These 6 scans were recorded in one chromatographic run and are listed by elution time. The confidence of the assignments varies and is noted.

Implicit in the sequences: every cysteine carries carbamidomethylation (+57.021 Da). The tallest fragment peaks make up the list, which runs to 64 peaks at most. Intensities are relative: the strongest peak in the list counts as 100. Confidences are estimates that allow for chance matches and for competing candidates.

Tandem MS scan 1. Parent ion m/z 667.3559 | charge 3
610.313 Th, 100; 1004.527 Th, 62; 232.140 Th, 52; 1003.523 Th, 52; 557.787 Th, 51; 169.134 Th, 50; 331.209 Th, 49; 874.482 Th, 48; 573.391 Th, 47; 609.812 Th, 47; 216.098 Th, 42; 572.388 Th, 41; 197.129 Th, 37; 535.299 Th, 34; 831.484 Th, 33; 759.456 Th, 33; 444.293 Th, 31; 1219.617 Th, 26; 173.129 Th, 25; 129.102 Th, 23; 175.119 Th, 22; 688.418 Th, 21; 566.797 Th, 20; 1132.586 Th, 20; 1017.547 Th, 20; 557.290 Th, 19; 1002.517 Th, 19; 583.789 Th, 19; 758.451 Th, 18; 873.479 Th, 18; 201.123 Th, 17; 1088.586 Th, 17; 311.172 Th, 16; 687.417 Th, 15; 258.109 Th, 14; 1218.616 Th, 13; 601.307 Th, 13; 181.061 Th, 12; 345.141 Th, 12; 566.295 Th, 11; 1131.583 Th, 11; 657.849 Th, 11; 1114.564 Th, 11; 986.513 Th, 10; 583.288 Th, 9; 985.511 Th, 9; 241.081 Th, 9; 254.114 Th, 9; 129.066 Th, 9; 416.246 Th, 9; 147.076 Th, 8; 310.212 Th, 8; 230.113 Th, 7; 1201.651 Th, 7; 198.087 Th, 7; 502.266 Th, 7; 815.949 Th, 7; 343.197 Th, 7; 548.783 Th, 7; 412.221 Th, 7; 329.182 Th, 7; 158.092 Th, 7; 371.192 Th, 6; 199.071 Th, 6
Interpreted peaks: 158.092 = y1-NH3 | 175.119 = y1 | 197.129 = b2-H2O | 232.140 = y2 | 343.197 = b6^2+ | 548.783 = y12-H2O^2+ | 557.787 = y12^2+ | 985.511 = y11 | 986.513 = y11 13C | 1114.564 = y12
Ranking:
#1 TLKVNEAQEKPRSGGGGGGR selected as M+2 (low)

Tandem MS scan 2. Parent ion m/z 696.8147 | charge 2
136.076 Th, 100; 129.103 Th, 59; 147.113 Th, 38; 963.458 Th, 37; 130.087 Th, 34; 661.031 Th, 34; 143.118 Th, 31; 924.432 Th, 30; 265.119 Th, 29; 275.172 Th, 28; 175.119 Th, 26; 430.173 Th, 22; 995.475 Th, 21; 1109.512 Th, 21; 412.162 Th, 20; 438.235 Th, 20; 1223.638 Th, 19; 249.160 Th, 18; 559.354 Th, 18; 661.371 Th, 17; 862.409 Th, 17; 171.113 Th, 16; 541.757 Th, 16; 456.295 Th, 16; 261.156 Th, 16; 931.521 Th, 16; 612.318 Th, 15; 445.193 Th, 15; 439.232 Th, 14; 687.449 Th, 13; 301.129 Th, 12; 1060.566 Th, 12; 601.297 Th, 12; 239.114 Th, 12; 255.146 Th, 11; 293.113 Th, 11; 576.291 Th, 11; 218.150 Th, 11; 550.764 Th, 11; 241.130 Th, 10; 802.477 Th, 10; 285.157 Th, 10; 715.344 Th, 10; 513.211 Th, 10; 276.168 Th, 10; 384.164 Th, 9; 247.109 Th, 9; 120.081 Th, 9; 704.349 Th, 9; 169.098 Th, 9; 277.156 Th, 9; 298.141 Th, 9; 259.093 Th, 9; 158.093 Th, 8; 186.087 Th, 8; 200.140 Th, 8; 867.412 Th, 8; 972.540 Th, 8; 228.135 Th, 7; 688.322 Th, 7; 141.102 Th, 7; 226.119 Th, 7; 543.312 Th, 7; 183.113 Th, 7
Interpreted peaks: 120.081 = imm. F | 129.103 = y1-H2O | 130.087 = y1-NH3 | 136.076 = imm. Y | 147.113 = y1 | 200.140 = y2-H2O | 218.150 = y2 | 265.119 = a2 | 275.172 = y3 | 293.113 = b2 | 412.162 = b3-H2O | 430.173 = b3 | 438.235 = y4 | 513.211 = b4-H2O | 541.757 = y9-H2O^2+ | 550.764 = y9^2+ | 601.297 = y5 | 715.344 = y6 | 862.409 = y7 | 963.458 = y8
Ranking:
#1 EYHTFNYYGAK (moderate)

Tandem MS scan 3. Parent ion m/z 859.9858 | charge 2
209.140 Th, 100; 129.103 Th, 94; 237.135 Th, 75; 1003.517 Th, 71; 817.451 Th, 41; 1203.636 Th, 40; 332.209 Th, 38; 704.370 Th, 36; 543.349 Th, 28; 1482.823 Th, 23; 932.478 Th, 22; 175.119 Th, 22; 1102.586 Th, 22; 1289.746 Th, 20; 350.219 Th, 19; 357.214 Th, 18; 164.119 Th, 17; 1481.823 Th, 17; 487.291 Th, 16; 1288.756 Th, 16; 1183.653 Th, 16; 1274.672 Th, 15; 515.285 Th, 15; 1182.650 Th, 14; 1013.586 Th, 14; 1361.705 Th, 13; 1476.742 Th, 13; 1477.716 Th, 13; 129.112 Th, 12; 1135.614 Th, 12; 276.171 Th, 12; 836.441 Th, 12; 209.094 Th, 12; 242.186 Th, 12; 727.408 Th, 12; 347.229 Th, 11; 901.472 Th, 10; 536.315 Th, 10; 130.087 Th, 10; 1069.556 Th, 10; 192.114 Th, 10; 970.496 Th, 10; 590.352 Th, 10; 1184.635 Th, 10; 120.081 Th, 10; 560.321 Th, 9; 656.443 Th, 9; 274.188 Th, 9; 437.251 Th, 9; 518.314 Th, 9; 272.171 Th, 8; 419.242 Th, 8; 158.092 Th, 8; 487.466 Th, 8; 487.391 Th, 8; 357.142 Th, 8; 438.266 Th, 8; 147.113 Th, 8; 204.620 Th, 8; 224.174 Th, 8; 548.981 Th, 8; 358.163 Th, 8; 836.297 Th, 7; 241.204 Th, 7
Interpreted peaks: 129.103 = y1-H2O | 130.087 = y1-NH3 | 147.113 = y1 | 209.140 = a2 | 237.135 = b2 | 332.209 = b3-H2O | 347.229 = y3 | 350.219 = b3 | 357.214 = int. SGVL | 419.242 = b4-H2O | 437.251 = b4 | 518.314 = b5-H2O | 536.315 = b5 | 590.352 = y6 | 727.408 = y7 | 970.496 = y9 | 1069.556 = y10 | 1182.650 = y11 | 1183.653 = y11 13C | 1481.823 = y14 | 1482.823 = y14 13C
Ranking:
#1 HVLSVLVENHSGVLSK selected as M+1 (very high)
Stretches of unproven order: H1-V2, E8-N9, S11-V13, L14-S15

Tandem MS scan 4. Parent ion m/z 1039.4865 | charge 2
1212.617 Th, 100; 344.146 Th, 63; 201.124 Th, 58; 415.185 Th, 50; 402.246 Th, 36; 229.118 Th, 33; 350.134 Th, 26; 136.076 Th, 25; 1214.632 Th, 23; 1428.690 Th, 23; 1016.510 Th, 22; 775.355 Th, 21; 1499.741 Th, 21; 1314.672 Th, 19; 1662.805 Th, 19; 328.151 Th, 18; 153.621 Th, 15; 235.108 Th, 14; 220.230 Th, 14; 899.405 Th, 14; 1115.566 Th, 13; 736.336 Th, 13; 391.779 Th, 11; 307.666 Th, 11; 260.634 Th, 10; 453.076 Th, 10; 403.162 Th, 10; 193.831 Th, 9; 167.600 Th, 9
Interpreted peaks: 136.076 = imm. Y | 201.124 = a2 | 229.118 = b2 | 235.108 = int. AY | 344.146 = b3 | 350.134 = int. DAY | 402.246 = y3 | 415.185 = b4 | 775.355 = y6 | 1016.510 = y8 | 1115.566 = y9 | 1212.617 = y10 | 1428.690 = y12 | 1499.741 = y13 | 1662.805 = y14
Ranking:
#1 DIDAYADTPVIQEEDLNR selected as M+1 (very high)
Stretches of unproven order: D1-I2, D7-T8, I11-Q12, E13-D15, L16-R18

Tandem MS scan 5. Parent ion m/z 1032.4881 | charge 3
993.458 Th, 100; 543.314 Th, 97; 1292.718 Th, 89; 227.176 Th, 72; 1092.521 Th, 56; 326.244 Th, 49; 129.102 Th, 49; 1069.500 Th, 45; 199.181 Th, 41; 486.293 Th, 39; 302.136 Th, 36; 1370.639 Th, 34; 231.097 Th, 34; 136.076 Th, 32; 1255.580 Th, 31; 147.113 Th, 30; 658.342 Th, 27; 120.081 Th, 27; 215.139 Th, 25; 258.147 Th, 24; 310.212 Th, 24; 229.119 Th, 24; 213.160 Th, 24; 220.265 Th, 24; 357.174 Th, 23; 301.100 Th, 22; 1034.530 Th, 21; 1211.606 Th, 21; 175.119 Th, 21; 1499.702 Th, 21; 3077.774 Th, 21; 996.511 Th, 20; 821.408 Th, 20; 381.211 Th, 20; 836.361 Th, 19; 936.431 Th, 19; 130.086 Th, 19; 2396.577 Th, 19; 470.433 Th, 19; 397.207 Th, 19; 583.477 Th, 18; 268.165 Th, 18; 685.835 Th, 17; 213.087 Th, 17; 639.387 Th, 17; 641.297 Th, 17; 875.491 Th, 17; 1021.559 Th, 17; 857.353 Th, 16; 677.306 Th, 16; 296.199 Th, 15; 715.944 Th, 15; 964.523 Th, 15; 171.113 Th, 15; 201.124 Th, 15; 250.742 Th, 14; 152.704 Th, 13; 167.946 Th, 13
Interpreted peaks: 120.081 = imm. F | 129.102 = y1-H2O | 130.086 = y1-NH3 | 136.076 = imm. Y | 147.113 = y1 | 258.147 = y2-H2O | 268.165 = int. GPL | 302.136 = int. TEA | 357.174 = int. IDQ | 397.207 = int. GPLE | 486.293 = y4 | 543.314 = y5 | 641.297 = b12-H2O^2+ | 658.342 = y6 | 677.306 = b13-NH3^2+ | 821.408 = y7 | 857.353 = b8 | 936.431 = y8 | 993.458 = y9 | 1069.500 = b10 | 1092.521 = y10 | 1255.580 = y11 | 1370.639 = b13
Ranking:
#1 GNNFTGHELVTEAIIDQYVGDYDGPLEK selected as M+1 (low)
#2 GNNFTGHELVTEAIIDQ[+0.9840]YVGDYDGPLEK (very low)
The 1 Da shift has two readings: isotope or deamidation.

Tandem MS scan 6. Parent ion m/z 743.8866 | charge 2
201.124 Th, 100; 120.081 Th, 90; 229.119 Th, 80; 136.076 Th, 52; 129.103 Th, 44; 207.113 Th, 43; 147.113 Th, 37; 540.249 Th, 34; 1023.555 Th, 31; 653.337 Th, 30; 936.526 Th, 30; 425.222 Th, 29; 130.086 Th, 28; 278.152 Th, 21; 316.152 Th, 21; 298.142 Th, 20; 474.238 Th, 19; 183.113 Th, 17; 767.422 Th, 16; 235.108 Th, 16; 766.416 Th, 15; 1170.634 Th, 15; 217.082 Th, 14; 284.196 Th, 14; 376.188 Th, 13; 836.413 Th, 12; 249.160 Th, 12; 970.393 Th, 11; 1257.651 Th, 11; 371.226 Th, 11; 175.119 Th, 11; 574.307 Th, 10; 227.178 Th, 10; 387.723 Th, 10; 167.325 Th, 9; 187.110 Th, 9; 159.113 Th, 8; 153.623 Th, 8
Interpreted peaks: 120.081 = imm. F | 129.103 = y1-H2O | 130.086 = y1-NH3 | 147.113 = y1 | 201.124 = a2 | 207.113 = int. SF-CO | 217.082 = int. ES | 227.178 = int. LL | 229.119 = b2 | 235.108 = int. SF | 278.152 = y2 | 284.196 = int. GLL | 298.142 = b3-H2O | 316.152 = b3 | 376.188 = int. IDF | 425.222 = y3 | 540.249 = y4 | 653.337 = y5 | 766.416 = y6 | 767.422 = y6 13C | 936.526 = y8 | 1023.555 = y9 | 1170.634 = y10 | 1257.651 = y11
Ranking:
#1 VESFSGLLIDFMK selected as M+1 (very high)
Stretches of unproven order: V1-E2, G6-L7

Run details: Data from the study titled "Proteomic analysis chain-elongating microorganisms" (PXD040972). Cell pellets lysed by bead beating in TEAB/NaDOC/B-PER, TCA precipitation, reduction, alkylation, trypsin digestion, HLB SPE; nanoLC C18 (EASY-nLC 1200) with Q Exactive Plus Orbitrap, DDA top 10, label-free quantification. Sample conditions: organism: Clostridium kluyveri-dominated enrichment culture; material: cell pellet; medium: mineral medium. The enzyme used for digestion was trypsin. Peptide fragmentation: HCD.